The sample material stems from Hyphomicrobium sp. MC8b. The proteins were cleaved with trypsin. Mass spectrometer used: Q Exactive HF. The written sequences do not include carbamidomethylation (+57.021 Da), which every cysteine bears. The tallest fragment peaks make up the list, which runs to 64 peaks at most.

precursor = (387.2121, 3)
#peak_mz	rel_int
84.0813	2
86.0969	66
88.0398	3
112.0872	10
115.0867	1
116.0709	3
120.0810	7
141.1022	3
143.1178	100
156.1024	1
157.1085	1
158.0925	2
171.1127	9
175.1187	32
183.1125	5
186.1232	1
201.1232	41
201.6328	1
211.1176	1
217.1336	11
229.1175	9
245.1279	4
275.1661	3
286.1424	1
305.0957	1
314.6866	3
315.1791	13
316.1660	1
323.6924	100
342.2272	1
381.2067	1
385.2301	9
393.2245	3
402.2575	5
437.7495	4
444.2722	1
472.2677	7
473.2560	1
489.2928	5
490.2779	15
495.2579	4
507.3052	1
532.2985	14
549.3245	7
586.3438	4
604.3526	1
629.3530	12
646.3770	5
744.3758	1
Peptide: GIDLDPFARR, confident
Mods: none
Elemental formula: C51H82N16O15
Precursor mass error: -0.1 ppm
Matched intensity: 90%
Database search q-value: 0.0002
Stretches of unproven order: G1-I2, A8-R9
Ions assigned:
323.6924 y5^2+
143.1178 a2
86.0969 imm. L/I
201.1232 internal-ID-CO
175.1187 y1
532.2985 y4-NH3
315.1791 y5-NH3^2+
629.3530 y5-NH3
217.1336 internal-PF-CO
112.0872 imm. R-NH3
229.1175 internal-ID
385.2301 y3-NH3
171.1127 b2
120.0810 imm. F
549.3245 y4
472.2677 internal-PFAR
646.3770 y5
402.2575 y3
495.2579 y8^2+
245.1279 internal-PF
437.7495 y7^2+
275.1661 y4^2+
88.0398 imm. D
158.0925 y1-NH3
286.1424 b3
201.6328 y3^2+
157.1085 y1-H2O
744.3758 y6-NH3
381.2067 y6^2+
316.1660 internal-PFA